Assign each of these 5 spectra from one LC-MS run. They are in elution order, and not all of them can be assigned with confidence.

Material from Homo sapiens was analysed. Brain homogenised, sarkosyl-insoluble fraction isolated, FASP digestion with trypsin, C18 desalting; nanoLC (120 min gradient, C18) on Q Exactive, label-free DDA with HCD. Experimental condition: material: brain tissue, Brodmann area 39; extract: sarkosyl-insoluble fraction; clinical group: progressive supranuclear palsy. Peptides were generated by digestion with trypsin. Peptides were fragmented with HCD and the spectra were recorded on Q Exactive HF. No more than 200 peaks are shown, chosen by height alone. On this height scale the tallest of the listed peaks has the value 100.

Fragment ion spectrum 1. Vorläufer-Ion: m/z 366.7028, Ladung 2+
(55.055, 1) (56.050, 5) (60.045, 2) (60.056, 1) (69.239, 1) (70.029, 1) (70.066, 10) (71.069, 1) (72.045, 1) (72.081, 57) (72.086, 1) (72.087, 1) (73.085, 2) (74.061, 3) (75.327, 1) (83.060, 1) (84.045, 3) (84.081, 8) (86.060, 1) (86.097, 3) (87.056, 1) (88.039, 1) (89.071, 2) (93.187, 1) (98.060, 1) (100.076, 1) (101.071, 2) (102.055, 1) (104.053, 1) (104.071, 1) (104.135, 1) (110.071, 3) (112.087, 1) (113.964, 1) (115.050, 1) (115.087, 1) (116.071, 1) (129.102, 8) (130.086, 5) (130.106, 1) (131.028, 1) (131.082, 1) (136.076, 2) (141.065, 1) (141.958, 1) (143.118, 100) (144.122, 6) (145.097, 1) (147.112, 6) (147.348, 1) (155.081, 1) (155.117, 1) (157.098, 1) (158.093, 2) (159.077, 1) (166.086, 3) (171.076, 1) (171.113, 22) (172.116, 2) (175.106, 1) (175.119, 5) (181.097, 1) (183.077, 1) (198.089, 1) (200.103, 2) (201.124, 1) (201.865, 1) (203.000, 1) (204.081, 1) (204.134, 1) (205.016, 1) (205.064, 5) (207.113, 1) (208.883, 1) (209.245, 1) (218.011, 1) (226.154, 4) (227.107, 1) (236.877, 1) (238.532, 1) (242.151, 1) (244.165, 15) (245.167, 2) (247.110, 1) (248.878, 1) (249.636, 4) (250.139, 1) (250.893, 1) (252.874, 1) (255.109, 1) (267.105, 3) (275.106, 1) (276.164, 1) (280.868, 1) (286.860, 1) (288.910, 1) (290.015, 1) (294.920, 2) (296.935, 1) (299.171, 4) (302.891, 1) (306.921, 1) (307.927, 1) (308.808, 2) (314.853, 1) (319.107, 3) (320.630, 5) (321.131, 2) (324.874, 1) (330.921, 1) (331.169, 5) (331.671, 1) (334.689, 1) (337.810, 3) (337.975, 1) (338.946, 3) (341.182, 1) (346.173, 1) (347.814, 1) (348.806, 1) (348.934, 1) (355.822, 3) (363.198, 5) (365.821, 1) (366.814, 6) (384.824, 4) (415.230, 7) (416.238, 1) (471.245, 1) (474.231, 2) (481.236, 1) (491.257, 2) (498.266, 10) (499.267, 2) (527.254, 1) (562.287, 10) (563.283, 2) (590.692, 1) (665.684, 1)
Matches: {"AVAQSTR": "50%"}
Matched peaks:
imm S	60.045
imm V	72.081
imm V+i	73.085
imm T	74.061
imm Q-NH3	84.045
imm Q	101.071
imm R-NH3	112.087
a2	143.118
a2+i	144.122
y1-NH3	158.093
b2	171.113
b2+i	172.116
y1	175.119
int AQ	200.103
b3	242.151
y2	276.164
int VAQ	299.171
y3-NH3	346.173
y3	363.198
y4-NH3	474.231
y4	491.257

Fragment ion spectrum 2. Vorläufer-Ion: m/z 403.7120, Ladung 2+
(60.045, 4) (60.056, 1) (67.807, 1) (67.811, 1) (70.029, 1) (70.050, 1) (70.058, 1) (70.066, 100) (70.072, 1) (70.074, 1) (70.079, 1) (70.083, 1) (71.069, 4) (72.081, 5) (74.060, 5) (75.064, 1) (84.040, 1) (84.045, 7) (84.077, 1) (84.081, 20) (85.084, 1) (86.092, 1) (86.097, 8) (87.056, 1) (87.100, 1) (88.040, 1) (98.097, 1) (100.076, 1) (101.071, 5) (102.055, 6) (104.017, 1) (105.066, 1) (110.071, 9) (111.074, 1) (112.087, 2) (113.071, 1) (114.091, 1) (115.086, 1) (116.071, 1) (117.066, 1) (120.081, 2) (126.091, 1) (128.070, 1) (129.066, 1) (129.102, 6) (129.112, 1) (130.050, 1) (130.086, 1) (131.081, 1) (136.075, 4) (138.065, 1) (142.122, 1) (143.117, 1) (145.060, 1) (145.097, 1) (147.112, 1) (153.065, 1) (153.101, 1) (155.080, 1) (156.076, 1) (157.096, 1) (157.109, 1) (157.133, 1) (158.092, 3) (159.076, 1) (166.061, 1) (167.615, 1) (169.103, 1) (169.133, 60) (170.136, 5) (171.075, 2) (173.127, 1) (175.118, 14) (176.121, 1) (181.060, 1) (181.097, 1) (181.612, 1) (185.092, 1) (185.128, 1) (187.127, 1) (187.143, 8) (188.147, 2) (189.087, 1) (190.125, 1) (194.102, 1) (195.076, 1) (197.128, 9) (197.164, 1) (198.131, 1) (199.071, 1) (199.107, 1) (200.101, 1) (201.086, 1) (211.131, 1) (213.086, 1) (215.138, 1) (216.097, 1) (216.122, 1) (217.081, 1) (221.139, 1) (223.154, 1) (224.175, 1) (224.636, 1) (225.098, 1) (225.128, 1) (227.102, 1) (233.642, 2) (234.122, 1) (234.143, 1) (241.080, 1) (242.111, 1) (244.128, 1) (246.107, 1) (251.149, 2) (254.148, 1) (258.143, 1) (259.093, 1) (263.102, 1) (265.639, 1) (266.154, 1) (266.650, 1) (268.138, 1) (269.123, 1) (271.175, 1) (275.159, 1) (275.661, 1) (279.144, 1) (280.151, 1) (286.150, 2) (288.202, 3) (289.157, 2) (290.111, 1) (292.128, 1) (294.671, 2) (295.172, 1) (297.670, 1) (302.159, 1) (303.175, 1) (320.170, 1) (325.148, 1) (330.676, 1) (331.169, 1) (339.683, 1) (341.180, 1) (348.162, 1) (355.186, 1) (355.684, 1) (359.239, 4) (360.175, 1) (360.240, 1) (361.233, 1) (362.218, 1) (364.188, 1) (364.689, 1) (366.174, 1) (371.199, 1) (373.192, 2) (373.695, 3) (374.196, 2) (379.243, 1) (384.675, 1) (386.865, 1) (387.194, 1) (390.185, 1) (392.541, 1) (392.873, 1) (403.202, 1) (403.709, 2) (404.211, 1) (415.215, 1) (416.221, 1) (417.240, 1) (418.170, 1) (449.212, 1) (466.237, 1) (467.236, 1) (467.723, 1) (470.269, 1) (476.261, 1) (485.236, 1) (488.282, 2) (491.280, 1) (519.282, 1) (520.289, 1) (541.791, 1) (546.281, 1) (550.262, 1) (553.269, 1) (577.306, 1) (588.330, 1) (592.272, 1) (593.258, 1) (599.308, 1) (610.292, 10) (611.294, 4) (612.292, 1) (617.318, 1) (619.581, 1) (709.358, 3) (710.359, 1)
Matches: {"PVGSYQR": "85%"}
Theoretical neutral mass: 805.4083 Da
Bonds covered: 6 of 6
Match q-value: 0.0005
From protein: Proteasome subunit beta type-1 (PSMB1, P20618)
Order taken from the database: none
Matched peaks:
imm S	60.045
imm P	70.066
imm V	72.081
imm Q-NH3	84.045
imm Q	101.071
imm R-NH3	112.087
int GS-CO	117.066
int VG-CO	129.102
imm R	129.112
imm Y	136.075
int GS	145.060
int VG	157.096
y1-H2O	157.109
y1-NH3	158.092
a2	169.133
a2+i	170.136
y1	175.118
y1+i	176.121
b2	197.128
b2+i	198.131
int VGS	244.128
b3	254.148
y2-NH3	286.150
int YQ	292.128
y2	303.175
b4	341.180
y6^2	355.186
y6^2+i	355.684
p^2	403.709
p^2+i	404.211
y3-NH3	449.212
y3	466.237
y3+i	467.236
y4	553.269
y5	610.292
y5+i	611.294
y5+2i	612.292
y6	709.358
y6+i	710.359

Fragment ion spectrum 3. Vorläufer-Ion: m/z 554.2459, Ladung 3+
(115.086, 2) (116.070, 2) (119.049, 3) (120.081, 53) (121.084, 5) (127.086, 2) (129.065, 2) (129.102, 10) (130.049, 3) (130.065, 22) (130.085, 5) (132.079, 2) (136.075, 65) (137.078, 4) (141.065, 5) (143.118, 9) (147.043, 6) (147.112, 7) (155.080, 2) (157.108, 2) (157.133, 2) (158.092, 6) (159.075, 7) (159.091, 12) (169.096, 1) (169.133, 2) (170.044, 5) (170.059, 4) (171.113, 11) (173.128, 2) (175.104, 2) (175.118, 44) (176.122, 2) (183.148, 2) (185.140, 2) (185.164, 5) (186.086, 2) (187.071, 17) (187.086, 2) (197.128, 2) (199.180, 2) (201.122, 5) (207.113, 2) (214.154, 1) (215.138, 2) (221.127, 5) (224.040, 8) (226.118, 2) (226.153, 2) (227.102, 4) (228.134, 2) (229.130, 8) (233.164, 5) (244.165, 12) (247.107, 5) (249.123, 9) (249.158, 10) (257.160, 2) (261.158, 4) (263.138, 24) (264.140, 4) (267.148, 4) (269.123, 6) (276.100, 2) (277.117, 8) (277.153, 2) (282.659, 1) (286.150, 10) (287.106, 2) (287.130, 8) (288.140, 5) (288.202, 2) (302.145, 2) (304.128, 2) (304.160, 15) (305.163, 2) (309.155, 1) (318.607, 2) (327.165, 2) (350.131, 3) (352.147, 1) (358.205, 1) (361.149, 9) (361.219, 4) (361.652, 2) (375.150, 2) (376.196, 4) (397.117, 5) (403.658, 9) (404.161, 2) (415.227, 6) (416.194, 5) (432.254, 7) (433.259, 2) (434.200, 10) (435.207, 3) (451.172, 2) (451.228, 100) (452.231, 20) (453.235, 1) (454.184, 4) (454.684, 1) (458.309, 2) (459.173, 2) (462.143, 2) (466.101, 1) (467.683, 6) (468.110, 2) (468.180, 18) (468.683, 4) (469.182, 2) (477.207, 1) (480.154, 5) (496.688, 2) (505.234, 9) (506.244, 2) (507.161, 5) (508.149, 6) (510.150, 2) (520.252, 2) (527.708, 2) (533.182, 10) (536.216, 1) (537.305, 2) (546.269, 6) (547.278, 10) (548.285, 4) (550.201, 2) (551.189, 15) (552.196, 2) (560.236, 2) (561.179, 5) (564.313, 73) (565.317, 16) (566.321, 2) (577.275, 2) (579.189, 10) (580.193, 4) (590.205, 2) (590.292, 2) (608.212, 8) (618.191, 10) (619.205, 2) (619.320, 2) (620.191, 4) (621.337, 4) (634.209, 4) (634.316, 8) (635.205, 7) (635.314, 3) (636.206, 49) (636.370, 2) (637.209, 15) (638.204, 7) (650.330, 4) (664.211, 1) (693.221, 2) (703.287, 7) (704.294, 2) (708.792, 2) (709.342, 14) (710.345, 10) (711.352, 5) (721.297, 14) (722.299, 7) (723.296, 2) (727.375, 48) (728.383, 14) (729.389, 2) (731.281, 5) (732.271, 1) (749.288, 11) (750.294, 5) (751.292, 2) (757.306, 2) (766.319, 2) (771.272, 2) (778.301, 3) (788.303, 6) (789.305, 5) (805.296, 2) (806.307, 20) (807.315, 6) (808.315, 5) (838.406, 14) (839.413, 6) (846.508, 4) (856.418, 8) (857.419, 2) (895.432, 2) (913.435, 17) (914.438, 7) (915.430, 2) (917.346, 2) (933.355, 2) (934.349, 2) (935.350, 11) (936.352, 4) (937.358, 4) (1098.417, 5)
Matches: {"LGGPEAGLGEYLFER, carrying an iron(III) ion in place of three protons (+52.911 Da) at an undetermined site": "90%"}
From protein: Ferritin light chain (FTL, P02792)
Matched peaks:
imm F	120.081
imm F+i	121.084
int GP-CO	127.086
int AG	129.065
imm Y	136.075
imm Y+i	137.078
a2	143.118
int GP	155.080
y1-H2O	157.108
y1-NH3	158.092
int GE-CO	159.075
b2	171.113
y1	175.118
y1+i	176.122
int GE	187.071
y3^2	226.118
b3	228.134
int LF-CO	233.164
int FE-CO	249.123
int YL-CO	249.158
int LF	261.158
int FE	277.117
int YL	277.153
y4^2	282.659
y2-H2O	286.150
y2-NH3	287.130
y2	304.160
y2+i	305.163
int GEY	350.131
y3-NH3	434.200
y3-NH3+i	435.207
y3	451.228
y3+i	452.231
y3+2i	453.235
y4	564.313
y4+i	565.317
y4+2i	566.321
y5	727.375
y5+i	728.383
y5+2i	729.389
b9	805.296
y6-H2O	838.406
y6-H2O+i	839.413
y6	856.418
y6+i	857.419
y7-H2O	895.432
y7	913.435
y7+i	914.438
b10	934.349

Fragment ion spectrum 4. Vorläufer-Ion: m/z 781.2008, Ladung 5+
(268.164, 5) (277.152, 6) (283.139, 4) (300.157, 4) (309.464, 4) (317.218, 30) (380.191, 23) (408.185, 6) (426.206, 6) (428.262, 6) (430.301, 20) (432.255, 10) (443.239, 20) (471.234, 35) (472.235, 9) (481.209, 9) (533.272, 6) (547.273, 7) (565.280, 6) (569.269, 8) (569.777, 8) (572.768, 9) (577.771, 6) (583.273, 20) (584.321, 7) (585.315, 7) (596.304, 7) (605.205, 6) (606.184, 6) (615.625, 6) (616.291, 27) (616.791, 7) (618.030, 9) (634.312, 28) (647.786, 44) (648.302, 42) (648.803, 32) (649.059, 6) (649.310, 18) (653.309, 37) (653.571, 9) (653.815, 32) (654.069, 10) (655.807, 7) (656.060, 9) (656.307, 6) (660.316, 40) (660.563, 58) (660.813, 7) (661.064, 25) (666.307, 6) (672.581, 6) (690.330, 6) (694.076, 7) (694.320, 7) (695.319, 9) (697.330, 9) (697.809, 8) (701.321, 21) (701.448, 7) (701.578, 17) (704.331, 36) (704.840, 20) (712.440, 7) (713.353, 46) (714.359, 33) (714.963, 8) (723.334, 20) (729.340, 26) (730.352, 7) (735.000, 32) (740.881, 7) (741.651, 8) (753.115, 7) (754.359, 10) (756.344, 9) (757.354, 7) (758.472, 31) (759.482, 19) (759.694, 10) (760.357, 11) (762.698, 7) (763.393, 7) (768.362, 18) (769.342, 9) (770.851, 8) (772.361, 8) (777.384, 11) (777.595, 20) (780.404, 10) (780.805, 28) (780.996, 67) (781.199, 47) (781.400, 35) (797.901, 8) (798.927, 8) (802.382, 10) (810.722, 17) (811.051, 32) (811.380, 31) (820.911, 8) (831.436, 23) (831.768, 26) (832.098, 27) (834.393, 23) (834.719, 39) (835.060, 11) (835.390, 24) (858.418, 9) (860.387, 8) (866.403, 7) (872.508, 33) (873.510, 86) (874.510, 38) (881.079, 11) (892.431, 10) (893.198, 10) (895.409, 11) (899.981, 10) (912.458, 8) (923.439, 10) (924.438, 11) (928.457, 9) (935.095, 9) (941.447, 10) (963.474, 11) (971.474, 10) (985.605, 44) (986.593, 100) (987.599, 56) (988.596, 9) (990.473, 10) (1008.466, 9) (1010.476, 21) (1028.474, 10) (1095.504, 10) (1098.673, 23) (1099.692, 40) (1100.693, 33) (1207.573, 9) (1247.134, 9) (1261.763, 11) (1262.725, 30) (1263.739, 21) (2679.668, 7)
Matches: {"SFVHLEPMSHELPC[+71.0371]GHTQTVQAHYILN[+0.9840]GGTLLGLK selected as M+2": "60%", "SFVHLEPMSHELPC[+71.0371]GHTQTVQAHYILNGGTLLGLK selected as M+3": "15%", "SFVHLEPMSHELPC[+71.0371]GHTQTVQ[+0.9840]AHYILNGGTLLGLK selected as M+2": "5%", "SFVHLEPMSHELPC[+71.0371]GHTQ[+0.9840]TVQAHYILNGGTLLGLK selected as M+2": "5%"}
From protein: Alpha-2-macroglobulin (A2M, P01023)
Matched peaks, assuming the first:
y3	317.218
int HLE	380.191
y4	430.301
a4	443.239
b4	471.234
b4+i	472.235
b10^2	583.273
b5	584.321
b11^2	647.786
b12-H2O^2	695.319
b18^3	701.321
y7	701.448
b12^2	704.331
b6	713.353
b6+i	714.359
b19^3	735.000
y8	758.472
y8+i	759.482
p-NH3^5	777.384
b21^3	810.722
b21^3+i	811.051
b21^3+2i	811.380
b22^3	834.393
y9	873.510
y9+i	874.510
y25^3	912.458
b8-H2O	923.439
b8-H2O+i	924.438
b8	941.447
y10	986.593
y10+i	987.599
y10+2i	988.596
b9-H2O	1010.476
b9	1028.474
y11	1099.692
y11+i	1100.693
y23^2	1247.134
y12	1262.725
y12+i	1263.739

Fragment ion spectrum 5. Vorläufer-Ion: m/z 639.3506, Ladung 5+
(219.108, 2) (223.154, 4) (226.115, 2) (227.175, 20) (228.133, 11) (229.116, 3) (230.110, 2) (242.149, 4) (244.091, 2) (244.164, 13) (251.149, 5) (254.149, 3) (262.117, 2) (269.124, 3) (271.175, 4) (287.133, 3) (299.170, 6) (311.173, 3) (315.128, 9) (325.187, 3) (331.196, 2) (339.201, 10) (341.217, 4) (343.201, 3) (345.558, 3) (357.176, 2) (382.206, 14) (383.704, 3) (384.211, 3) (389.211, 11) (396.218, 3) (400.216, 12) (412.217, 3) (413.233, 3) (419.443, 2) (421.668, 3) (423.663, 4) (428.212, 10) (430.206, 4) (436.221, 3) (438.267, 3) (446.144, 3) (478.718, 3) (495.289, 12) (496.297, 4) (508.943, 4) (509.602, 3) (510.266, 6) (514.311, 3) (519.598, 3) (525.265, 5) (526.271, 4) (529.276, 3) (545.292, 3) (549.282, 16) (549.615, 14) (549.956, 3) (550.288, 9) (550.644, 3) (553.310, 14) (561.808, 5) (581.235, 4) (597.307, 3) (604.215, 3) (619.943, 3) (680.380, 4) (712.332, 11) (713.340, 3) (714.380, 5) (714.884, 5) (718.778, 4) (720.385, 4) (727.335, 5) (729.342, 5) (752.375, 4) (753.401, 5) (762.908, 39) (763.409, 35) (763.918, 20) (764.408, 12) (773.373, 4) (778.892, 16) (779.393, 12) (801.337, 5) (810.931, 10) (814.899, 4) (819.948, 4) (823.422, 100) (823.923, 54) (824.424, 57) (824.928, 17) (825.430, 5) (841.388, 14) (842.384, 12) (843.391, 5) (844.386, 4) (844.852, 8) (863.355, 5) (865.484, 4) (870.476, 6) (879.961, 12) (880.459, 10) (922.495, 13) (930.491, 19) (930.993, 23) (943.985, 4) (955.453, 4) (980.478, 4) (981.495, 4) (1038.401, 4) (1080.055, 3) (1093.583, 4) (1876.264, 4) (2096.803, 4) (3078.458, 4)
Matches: {"IAGDAPLQGVLGGALTIP[+15.9949]C[+71.0371]HVHYLRPPPSR": "35%"}
Matched peaks:
int LGG	228.133
b3	242.149
int AGD	244.091
int LQG	299.170
int AGDA	315.128
int PLQ	339.201
b4	357.176
a5	400.216
b5	428.212
int PLQGV	495.289
int PLQGV+i	496.297
b6	525.265
y13^3	549.282
y13^3+i	549.615
y5	553.310
y9^2	561.808
y13-NH3^2	814.899
b9	823.422
b9+i	824.424
b9+2i	825.430
y14^2	879.961
y14^2+i	880.459
b10	922.495
y15^2	930.491
y15^2+i	930.993